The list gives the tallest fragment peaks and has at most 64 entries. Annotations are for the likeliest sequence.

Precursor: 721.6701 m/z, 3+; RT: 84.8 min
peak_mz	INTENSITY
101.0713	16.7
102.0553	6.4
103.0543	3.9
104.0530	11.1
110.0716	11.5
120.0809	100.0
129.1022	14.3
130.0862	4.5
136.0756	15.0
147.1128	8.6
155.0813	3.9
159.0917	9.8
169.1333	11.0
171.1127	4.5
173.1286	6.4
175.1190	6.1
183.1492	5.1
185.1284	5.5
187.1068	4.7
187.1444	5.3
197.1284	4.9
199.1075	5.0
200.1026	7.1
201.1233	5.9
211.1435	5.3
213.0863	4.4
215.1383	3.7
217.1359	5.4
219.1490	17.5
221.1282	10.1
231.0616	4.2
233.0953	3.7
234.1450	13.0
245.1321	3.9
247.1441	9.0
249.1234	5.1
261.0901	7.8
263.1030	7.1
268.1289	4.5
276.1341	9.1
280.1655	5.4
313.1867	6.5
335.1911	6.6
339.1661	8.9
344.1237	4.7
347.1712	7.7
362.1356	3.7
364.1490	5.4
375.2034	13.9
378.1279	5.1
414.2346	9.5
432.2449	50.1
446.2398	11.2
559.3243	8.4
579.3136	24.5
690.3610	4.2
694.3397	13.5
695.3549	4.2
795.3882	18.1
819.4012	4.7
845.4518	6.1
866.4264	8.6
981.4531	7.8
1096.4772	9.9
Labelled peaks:
- 147.1128: y1
- 234.1450: y2
- 335.1911: y3
- 432.2449: y4
- 579.3136: y5
- 694.3397: y6
- 795.3882: y7
- 866.4264: y8
- 981.4531: y9
- 1096.4772: y10
- 247.1441: b2
- 375.2034: b3
- 446.2398: b4
- 559.3243: b5
- 690.3610: b6
- 819.4012: b7
- 129.1022: y1-H2O
- 130.0862: y1-NH3
- 414.2346: y4-H2O
- 219.1490: a2
- 171.1127: PT-CO internal
- 185.1284: AL internal
- 199.1075: PT internal
- 200.1026: QA internal
- 217.1359: LM-CO internal
- 221.1282: TF-CO internal
- 231.0616: DD internal
- 233.0953: ME-CO internal
- 245.1321: LM internal
- 249.1234: TF internal
- 261.0901: ME internal
- 263.1030: FD internal
- 276.1341: FQ internal
- 313.1867: QAL internal
- 347.1712: FQA internal
- 362.1356: MET internal
- 364.1490: TFD internal
- 378.1279: FDD internal
- 101.0713: immonium Q
- 102.0553: immonium E
- 104.0530: immonium M
- 120.0809: immonium F
What it could be:
* VFQALMETFDDATDFPTSK	0.99
Mods: none; Calculated mass: 2161.9878 Da; Share of listed intensity explained: 78%; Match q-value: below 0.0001; From protein: Transcription factor (stwl, Q24156); Species: Drosophila melanogaster; Measured neutral mass: 2161.988 Da

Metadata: The sample analysed here came from Drosophila melanogaster. Protein cleavage by trypsin. Tandem mass spectra were obtained on Q Exactive by means of HCD fragmentation.